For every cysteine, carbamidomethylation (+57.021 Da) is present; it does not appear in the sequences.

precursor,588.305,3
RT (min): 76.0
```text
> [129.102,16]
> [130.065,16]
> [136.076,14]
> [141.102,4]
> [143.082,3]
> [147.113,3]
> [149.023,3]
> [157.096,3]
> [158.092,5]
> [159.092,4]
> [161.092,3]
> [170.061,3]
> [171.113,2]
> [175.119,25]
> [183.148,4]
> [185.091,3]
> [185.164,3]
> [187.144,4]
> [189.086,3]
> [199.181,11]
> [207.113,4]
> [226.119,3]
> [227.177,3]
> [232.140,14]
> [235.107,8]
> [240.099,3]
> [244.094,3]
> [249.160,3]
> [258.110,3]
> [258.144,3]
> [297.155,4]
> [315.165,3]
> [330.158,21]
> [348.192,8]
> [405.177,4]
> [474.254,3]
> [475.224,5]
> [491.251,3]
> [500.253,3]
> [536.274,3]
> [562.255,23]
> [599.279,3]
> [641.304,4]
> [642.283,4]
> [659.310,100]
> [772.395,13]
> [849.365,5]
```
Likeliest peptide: STSFLIADGVLPSNEGR
Match probability: 0.99
Molecular formula: C76H123N21O27; Share of listed intensity explained: 75%; Measured neutral mass: 1761.893 Da
Annotated peaks: y1 175.119; y2 232.140; y4 475.224; y5 562.255; y6 659.310; y6^2 330.158; y7 772.395; b2 189.086; b5 536.274; y1-NH3 158.092; y6-H2O 641.304; y6-NH3 642.283; b3-H2O 258.110; b4-H2O 405.177; a2 161.092; internal-GV-CO 129.102; internal-GV 157.096; internal-PS 185.091; internal-LI-CO 199.181; internal-SF-CO 207.113; internal-LI 227.177; internal-SF 235.107; internal-NE 244.094; internal-SFL 348.192

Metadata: The sample was obtained from Hyphomicrobium sp. MC8b. Experimental condition: strain: MC8b; material: cells; medium: mineral minimal medium; time: exponential phase; genome: PRJEB40967. Enzymatic digestion was performed using trypsin. Spectrometer: Q Exactive HF.